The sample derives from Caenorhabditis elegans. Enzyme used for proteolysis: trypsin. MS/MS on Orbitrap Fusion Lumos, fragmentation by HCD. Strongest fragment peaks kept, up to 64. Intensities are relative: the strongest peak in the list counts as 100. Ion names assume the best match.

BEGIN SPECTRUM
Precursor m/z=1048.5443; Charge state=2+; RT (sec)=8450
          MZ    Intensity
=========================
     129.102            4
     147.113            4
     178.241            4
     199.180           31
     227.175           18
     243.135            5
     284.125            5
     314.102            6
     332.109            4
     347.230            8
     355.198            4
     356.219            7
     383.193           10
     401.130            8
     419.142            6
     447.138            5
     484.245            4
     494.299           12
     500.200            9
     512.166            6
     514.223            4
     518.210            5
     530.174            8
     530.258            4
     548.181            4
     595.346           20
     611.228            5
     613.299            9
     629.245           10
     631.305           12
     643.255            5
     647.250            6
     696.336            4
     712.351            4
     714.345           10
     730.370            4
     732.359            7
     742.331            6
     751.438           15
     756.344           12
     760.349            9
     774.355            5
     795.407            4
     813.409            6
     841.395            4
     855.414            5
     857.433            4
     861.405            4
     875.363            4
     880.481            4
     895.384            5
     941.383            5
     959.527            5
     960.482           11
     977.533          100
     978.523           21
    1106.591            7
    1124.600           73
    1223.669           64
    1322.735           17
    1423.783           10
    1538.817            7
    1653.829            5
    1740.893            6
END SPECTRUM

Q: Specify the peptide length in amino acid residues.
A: 19 residues in total.

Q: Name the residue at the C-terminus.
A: Lysine (K)

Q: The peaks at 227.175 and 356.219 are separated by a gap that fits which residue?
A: Difference 129.044, in line with glutamate (E) (residue mass 129.043).

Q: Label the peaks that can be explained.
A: y(1) 147.113, y(3) 347.230, y(4) 494.299, y(5) 595.346, y(7) 751.438, y(8) 880.481, y(9) 977.533, y(10) 1124.600, y(11) 1223.669, y(12) 1322.735, y(13) 1423.783, y(14) 1538.817, y(15) 1653.829, b(2) 227.175, b(3) 356.219, b(7) 774.355, y(1)-H2O 129.102, y(9)-H2O 959.527, y(10)-H2O 1106.591, b(7)-H2O 756.344, b(8)-H2O 855.414, a(2) 199.180, internal IE 243.135, internal PEG 284.125, internal ESN(deam)-H2O 314.102, internal ESN(deam) 332.109, internal PEGV 383.193, internal SN(deam)DT 419.142, internal ESN(deam)D 447.138, internal PEGVT 484.245

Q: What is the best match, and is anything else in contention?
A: LIESN(deam)DTVVFPEGVTFTVK
Probability correct: 99%
Alternatives: none

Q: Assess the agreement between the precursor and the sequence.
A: The error is +0.7 ppm, given a calculated m/z of 1048.5435.

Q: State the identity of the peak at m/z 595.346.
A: Ion: y(5). m/z: 595.346. Corresponds to the last 5 residues (TFTVK), charge 1+.

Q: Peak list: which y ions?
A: y1, y3, y4, y5, y7, y8, y9, y10, y11, y12, y13, y14 and y15.

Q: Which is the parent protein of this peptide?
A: Large ribosomal subunit protein uL6 (rpl-9, Q95Y90), residues 3 to 21.